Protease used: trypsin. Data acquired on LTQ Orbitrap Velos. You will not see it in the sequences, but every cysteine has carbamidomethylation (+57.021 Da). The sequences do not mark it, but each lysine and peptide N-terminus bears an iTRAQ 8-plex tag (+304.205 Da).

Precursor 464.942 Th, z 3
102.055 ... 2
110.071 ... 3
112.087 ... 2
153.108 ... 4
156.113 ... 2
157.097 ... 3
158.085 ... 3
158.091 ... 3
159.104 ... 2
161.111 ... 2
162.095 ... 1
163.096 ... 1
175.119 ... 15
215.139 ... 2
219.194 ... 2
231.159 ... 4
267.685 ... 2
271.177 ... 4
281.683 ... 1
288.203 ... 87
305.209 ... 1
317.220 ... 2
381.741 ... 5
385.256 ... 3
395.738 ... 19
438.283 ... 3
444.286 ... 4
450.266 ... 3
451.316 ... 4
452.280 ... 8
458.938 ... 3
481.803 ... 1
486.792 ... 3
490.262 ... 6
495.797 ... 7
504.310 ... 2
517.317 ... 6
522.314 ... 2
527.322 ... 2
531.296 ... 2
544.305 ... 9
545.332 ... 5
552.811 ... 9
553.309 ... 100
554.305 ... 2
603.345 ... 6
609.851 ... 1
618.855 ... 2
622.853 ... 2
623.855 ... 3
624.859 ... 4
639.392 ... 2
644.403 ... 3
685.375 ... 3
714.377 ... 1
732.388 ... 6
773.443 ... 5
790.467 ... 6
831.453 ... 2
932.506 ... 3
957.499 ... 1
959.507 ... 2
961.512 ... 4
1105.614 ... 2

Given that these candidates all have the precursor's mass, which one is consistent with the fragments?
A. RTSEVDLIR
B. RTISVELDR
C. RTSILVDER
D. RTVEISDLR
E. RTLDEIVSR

D

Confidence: 0.99
Assigned peaks:
ion	m/z
y1 +R	175.119
y2 +L	288.203
y4 +SD	490.262
y5 +I	603.345
y6 +E	732.388
y7 +V	831.453
y8 +T	932.506
b1++ +R	231.159
b2++ +T	281.683
b4 +VE	790.467
b4++	395.738
b5++ +I	452.280
b6++ +S	495.797
b7 +D	1105.614
b7++	553.309
b8++ +L	609.851
y1-NH3	158.091
y2-NH3	271.177
y6-H2O	714.377
b2-NH3	545.332
b3-NH3	644.403
b4-NH3	773.443
b6-H2O++	486.792
b7-H2O++	544.305
parent-H2O+++	458.938
immonium E	102.055
immonium R-NH3	112.087
cleaved tag	305.209